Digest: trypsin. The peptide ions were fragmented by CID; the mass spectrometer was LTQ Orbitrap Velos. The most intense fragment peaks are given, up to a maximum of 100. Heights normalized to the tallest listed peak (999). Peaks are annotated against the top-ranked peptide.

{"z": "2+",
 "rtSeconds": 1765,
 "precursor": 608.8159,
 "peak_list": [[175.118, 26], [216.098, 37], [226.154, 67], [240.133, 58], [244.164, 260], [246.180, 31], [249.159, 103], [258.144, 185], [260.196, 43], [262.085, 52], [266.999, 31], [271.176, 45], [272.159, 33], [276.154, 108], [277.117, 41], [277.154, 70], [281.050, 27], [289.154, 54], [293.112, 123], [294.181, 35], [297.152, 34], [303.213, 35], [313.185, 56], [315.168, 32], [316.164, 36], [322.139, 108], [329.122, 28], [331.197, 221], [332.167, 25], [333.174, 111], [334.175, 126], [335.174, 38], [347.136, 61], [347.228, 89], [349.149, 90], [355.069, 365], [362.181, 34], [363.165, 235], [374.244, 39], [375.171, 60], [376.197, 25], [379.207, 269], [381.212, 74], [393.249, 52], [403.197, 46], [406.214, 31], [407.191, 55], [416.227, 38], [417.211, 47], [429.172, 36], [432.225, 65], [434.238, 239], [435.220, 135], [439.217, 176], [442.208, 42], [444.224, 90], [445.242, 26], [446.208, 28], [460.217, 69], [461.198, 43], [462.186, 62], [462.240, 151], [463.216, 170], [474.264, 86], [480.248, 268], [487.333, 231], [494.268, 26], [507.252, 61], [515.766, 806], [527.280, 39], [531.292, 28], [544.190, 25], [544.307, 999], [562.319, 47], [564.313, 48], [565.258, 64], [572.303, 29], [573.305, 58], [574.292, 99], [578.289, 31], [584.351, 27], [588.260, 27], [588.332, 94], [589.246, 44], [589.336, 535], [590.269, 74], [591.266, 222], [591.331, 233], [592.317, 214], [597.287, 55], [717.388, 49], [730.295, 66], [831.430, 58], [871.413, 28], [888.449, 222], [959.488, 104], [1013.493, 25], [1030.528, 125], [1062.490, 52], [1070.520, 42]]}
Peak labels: 515.766 -> y(10)(2+) | 480.248 -> y(9)(2+) | 487.333 -> y(4) | 888.449 -> y(8) | 258.144 -> b(3) | 1030.528 -> y(10) | 959.488 -> y(9) | 730.295 -> b(8) | 507.252 -> y(10)-NH3(2+) | 831.430 -> y(7) | 240.133 -> b(3)-H2O | 717.388 -> y(6) | 1070.520 -> b(11) | 303.213 -> y(2) | 584.351 -> y(5)-H2O | 1013.493 -> y(10)-NH3
Sequence: SVAAGNDDLARK
Reliability: very strong
Close rivals: -
Monoisotopic mass: 1215.6208 Da
Precursor error: -2.9 ppm
Matched intensity: 23%
Cleavages seen: 8 of 11
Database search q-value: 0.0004
Residues the ladder does not order: S1-V2, L9-A10